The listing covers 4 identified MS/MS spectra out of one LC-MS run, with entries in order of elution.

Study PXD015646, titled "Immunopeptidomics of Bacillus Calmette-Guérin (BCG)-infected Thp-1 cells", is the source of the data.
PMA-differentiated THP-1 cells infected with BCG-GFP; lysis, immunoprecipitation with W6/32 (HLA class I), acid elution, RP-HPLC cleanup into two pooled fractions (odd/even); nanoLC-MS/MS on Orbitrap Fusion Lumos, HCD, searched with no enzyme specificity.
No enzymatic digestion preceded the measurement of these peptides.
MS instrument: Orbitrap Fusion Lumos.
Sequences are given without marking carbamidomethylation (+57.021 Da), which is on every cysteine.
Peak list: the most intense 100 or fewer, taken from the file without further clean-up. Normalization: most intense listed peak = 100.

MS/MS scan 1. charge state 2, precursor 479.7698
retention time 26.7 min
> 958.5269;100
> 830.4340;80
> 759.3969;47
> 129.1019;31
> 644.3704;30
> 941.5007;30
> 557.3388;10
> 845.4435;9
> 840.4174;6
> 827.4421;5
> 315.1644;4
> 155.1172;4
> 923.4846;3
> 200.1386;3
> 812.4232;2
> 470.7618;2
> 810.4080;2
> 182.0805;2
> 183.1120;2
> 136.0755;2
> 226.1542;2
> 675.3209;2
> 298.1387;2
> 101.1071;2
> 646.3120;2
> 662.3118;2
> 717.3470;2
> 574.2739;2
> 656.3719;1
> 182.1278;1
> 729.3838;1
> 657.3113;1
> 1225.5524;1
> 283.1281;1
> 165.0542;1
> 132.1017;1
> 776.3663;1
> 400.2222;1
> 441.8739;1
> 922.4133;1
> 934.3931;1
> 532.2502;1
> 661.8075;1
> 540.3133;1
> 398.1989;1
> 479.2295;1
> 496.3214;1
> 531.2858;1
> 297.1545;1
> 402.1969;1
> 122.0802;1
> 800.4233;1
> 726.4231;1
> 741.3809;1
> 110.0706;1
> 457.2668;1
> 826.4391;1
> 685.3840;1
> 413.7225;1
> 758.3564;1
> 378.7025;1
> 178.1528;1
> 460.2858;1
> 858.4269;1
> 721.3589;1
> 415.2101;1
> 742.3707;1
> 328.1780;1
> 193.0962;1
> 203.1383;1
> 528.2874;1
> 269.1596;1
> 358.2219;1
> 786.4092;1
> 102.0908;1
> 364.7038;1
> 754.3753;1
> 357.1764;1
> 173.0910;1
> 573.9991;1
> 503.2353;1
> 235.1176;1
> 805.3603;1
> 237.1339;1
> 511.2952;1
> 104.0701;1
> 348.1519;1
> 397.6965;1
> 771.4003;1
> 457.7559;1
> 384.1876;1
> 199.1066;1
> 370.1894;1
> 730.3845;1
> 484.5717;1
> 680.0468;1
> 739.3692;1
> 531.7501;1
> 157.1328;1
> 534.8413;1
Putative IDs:
1. KADSPRTAL: almost certain
Molecular formula: C40H71N13O14; Monoisotopic mass: 957.5243 Da; Matched intensity: 69%; Cleavages seen: 8 of 8; Protein match: Meiosis inhibitor protein 1 (MEI1, Q5TIA1)
Fragment matches: a1 101.1071 | y1 132.1017 | int. TA 173.0910 | b2-H2O 182.1278 | b2-NH3 183.1120 | b2 200.1386 | y2 203.1383 | b3-H2O 297.1545 | b3-NH3 298.1387 | b3 315.1644 | b6^2 328.1780 | b7-NH3^2 370.1894 | b7^2 378.7025 | b4-H2O 384.1876 | b4 402.1969 | y4 460.2858 | precursor-H2O^2 470.7618 | y5-NH3 540.3133 | y5 557.3388 | y6 644.3704 | b7-NH3 739.3692 | y7-H2O 741.3809 | y7-NH3 742.3707 | y7 759.3969 | b8-NH3 810.4080 | y8-H2O 812.4232 | b8 827.4421 | y8 830.4340 | precursor 958.5269

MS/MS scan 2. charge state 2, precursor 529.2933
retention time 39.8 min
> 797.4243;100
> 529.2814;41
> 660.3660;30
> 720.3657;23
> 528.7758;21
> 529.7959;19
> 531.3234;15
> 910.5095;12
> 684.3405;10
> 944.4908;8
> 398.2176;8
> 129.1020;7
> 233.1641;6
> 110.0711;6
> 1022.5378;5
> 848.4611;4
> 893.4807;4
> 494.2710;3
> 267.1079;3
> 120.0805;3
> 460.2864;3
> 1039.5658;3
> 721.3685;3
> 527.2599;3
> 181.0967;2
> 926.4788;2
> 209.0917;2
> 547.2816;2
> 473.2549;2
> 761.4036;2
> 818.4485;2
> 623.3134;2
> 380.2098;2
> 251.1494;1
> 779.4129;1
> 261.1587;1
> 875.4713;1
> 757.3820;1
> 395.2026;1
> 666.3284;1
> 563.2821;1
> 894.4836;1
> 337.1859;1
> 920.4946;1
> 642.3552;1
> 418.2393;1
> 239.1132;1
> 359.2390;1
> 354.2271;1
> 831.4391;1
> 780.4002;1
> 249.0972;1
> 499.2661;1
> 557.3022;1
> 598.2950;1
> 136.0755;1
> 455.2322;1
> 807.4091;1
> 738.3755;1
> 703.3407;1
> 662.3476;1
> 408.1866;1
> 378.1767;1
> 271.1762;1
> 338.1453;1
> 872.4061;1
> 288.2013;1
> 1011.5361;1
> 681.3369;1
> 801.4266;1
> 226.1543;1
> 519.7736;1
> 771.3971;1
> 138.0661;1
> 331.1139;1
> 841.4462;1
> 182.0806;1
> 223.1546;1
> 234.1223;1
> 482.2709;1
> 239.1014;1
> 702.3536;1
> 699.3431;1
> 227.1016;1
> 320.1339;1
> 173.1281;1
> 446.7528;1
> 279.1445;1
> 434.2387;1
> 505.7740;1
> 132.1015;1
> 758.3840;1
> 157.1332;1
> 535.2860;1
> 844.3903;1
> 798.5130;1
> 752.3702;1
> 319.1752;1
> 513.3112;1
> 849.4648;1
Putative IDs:
1. FLHEATARL: almost certain
Molecular formula: C48H76N14O13; Monoisotopic mass: 1056.5716 Da; Matched intensity: 54%; Cleavages seen: 8 of 8; Protein match: Sterol regulatory element-binding protein 1 (SREBF1, P36956)
Fragment matches: imm H 110.0711 | imm F 120.0805 | y1 132.1015 | int. LH-CO 223.1546 | a2 233.1641 | int. HE-CO 239.1132 | int. HE-H2O 249.0972 | int. LH 251.1494 | b2 261.1587 | int. HE 267.1079 | y2-NH3 271.1762 | y2 288.2013 | int. HEA-H2O 320.1339 | int. HEA 338.1453 | y3 359.2390 | b3-H2O 380.2098 | b3 398.2176 | y8-H2O^2 446.7528 | b8-NH3^2 455.2322 | y4 460.2864 | a4 499.2661 | y5-H2O 513.3112 | b4 527.2599 | y5 531.3234 | b5 598.2950 | y6-H2O 642.3552 | y6 660.3660 | b6-H2O 681.3369 | b6 699.3431 | b7-H2O 752.3702 | y7-H2O 779.4129 | y7-NH3 780.4002 | y7 797.4243 | y8-NH3 893.4807 | y8-NH3 iso1 894.4836 | y8 910.5095 | b8 926.4788

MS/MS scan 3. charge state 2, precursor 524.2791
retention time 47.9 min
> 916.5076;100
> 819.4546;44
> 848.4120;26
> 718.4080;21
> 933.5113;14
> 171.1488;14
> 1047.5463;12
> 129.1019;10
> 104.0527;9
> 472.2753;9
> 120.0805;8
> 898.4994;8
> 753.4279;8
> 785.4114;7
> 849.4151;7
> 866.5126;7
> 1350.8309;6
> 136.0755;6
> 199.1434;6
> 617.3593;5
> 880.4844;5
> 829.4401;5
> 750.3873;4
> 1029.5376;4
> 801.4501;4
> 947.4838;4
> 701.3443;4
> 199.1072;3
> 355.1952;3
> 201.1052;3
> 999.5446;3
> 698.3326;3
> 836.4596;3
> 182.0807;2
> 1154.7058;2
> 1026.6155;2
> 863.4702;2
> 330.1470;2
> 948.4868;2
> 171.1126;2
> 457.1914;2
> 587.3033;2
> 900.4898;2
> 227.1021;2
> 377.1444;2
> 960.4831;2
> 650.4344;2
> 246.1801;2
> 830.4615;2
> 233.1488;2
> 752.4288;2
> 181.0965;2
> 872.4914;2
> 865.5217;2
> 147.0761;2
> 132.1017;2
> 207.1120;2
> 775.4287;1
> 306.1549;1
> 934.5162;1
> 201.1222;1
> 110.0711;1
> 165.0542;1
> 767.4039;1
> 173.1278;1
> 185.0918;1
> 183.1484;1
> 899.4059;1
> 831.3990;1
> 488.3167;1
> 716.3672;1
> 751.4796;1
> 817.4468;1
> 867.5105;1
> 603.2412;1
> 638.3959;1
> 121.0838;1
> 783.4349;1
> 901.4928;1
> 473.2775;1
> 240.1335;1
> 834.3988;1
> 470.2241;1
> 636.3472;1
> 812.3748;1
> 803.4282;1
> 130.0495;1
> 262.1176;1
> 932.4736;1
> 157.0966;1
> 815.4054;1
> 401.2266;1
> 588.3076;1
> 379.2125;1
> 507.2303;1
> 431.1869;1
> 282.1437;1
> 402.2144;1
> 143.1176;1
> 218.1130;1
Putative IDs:
1. MPTTERVTL: almost certain
Molecular formula: C44H78N12O15S; Monoisotopic mass: 1046.5430 Da; Matched intensity: 49%; Cleavages seen: 7 of 8; Protein match: Caspase-1 (CASP1, P29466)
Fragment matches: imm M 104.0527 | y1 132.1017 | int. PT-CO 171.1126 | int. VT-CO 173.1278 | int. PT-H2O 181.0965 | int. PT 199.1072 | a2 201.1052 | int. VT 201.1222 | y2 233.1488 | b3 330.1470 | y7-H2O^2 401.2266 | y4 488.3167 | y5 617.3593 | b6-H2O 698.3326 | y6 718.4080 | y7-H2O 801.4501 | b7 815.4054 | y7 819.4546 | y8-H2O 898.4994 | y8 916.5076 | precursor 1047.5463
Probable second peptide in the scan: VVFNDPEKV (2+), giving b2 199.1434 | y2 246.1801 | y4 472.2753 | y5 587.3033 | y6 701.3443 | y7 848.4120 | y8 947.4838

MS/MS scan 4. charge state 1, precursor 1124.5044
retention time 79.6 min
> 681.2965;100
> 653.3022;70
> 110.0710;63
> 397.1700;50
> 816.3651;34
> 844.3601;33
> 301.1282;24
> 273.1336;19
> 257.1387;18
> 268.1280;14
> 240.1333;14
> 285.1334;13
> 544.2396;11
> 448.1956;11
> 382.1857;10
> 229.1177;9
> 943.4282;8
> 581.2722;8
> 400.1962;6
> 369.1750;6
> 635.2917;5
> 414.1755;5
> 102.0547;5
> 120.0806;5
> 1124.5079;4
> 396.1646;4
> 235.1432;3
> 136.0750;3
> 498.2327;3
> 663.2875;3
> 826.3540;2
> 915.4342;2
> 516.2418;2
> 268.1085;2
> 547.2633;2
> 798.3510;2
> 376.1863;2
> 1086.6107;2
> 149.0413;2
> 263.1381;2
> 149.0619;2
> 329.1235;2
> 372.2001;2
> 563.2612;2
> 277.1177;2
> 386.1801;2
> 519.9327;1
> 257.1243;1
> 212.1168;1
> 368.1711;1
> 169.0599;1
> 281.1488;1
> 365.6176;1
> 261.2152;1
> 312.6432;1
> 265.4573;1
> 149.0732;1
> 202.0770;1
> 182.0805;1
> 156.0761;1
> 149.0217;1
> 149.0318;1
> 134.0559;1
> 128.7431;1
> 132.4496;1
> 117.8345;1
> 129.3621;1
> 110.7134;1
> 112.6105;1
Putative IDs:
1. (-17.03)-QGVEFHYVY: almost certain
Molecular formula: C55H69N11O15; Monoisotopic mass: 1123.4975 Da; Matched intensity: 91%; Cleavages seen: 7 of 8; Protein match: Delta(14)-sterol reductase LBR (LBR, Q14739)
Fragment matches: imm E 102.0547 | imm H 110.0710 | imm F 120.0806 | imm Y 136.0750 | b2 169.0599 | y1 182.0805 | int. VE 229.1177 | a3 240.1333 | int. FH-CO 257.1387 | y2-H2O 263.1381 | b3 268.1280 | int. HY-CO 273.1336 | int. EF 277.1177 | y2 281.1488 | int. FH 285.1334 | int. HY 301.1282 | a4 369.1750 | int. VEF 376.1863 | int. EFH-H2O 396.1646 | b4 397.1700 | int. HYV 400.1962 | int. EFH 414.1755 | int. FHY 448.1956 | a5 516.2418 | b5 544.2396 | int. FHYV 547.2633 | y4-H2O 563.2612 | y4 581.2722 | a6 653.3022 | b6-H2O 663.2875 | b6 681.2965 | a7 816.3651 | b7-H2O 826.3540 | b7 844.3601 | a8 915.4342 | b8 943.4282 | precursor 1124.5079